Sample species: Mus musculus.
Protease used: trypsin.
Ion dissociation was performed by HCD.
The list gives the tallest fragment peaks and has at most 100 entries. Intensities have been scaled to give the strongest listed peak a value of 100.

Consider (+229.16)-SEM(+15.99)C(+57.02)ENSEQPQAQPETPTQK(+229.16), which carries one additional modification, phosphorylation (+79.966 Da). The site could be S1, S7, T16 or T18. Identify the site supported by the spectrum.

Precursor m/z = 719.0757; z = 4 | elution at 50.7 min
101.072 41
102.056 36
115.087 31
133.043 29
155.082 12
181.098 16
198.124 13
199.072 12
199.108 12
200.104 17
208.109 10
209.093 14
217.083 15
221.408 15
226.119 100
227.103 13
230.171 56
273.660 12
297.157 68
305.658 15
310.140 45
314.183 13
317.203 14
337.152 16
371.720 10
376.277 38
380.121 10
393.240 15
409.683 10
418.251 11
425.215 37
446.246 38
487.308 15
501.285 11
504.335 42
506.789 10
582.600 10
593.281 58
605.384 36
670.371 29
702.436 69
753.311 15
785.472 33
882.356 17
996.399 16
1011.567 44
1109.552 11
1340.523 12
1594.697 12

T16 fits y3 at 605.384 and y4 at 702.436; the alternative, T18, fails to. A modification at T16 accounts for y7 at 1109.552 and b9 at 1340.523, whereas one at S7 does not. For b2 at 446.246, b3 at 593.281 and b5 at 882.356, T16 gives a match and placement on S1 gives none. The modification is assigned to T16: (+229.16)-SEM(+15.99)C(+57.02)ENSEQPQAQPET(+79.97)PTQK(+229.16).

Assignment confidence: secure
Ions assigned: 376.277 -> y1 | 504.335 -> y2 | 605.384 -> y3 | 702.436 -> y4 | 1109.552 -> y7 | 317.203 -> b1 | 446.246 -> b2 | 593.281 -> b3 | 753.311 -> b4 | 882.356 -> b5 | 996.399 -> b6 | 1340.523 -> b9 | 487.308 -> y2-NH3 | 785.472 -> y5-H3PO4 | 393.240 -> y5-H3PO4 2+ | 1011.567 -> y7-H3PO4 | 418.251 -> a2 | 297.157 -> int. PQA | 380.121 -> int. T(+79.97)PT | 425.215 -> int. QPQA | 101.072 -> Q immonium | 102.056 -> E immonium | 133.043 -> C(cam) immonium | 230.171 -> intact tag